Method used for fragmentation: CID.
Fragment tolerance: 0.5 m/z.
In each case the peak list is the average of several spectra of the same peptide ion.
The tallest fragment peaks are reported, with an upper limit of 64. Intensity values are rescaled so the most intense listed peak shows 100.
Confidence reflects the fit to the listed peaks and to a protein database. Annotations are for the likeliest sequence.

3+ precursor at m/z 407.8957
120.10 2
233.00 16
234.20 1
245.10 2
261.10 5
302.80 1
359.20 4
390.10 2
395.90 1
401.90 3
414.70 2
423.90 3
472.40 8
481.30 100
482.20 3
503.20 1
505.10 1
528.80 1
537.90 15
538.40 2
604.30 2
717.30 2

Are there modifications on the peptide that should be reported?
The answer is no.

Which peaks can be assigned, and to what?
503.20 (y4), 604.30 (y5), 359.20 (y6 2+), 423.90 (y7 2+), 481.30 (y8 2+), 537.90 (y9 2+), 261.10 (b2), 505.10 (b4), 414.70 (y7-H2O 2+), 233.00 (a2), 401.90 (parent-H2O 3+)

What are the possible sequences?
- FIDELTDKLK	almost certain

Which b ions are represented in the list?
b2 and b4.

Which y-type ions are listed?
y4, y5, y6, y7, y8 and y9.

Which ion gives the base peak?
m/z 481.30 is assigned as y8 2+, that is, the last 8 residues (DELTDKLK), charge 2+.